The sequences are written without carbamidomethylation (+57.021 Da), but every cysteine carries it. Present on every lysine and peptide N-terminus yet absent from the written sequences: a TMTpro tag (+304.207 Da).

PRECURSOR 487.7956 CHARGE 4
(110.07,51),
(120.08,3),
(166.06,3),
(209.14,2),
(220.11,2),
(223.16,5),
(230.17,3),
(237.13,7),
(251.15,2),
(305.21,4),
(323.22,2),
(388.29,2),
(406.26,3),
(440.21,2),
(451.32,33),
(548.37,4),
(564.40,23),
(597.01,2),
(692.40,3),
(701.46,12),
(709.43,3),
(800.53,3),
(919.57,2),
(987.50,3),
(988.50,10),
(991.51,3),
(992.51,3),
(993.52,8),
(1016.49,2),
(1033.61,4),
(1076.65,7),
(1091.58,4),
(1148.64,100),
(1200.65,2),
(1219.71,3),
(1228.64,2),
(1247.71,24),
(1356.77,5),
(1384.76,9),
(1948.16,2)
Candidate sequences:
* TFRPLNDVHIK (almost certain)
Modified residues: only the fixed ones | Chemical formula: C77[13C]14H148N20[15N]4O22 | Monoisotopic mass: 1947.1551 Da | Explained intensity: 83% | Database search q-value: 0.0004 | Organism: Python bivittatus | Precursor neutral mass: 1947.153 Da | Residues the ladder does not order: F2-R3, P4-L5
Labelled peaks:
110.07	Imm-H
120.08	Imm-F
209.14	internal-VH-CO
223.16	internal-HI-CO
237.13	internal-VH
251.15	internal-HI
305.21	cleaved tag
406.26	b1+
440.21	internal-PLND
451.32	y1+
564.40	y2+
692.40	b3-NH3+
701.46	y3+
709.43	b3+
800.53	y4+
919.57	b5+
1033.61	b6+
1148.64	b7+
1219.71	a8+
1247.71	b8+
1356.77	a9+
1384.76	b9+
1948.16	p+

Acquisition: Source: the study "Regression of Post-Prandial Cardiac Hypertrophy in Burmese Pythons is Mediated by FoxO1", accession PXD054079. Sample species: Python bivittatus. Sample details: material: heart ventricle tissue; mixed: pooled feeding timepoints (TMT multiplex). Cleavage enzyme: trypsin. MS/MS acquired on Q Exactive HF-X. Multiply charged fragments may be listed at their singly charged m/z, since the data were charge-deconvoluted.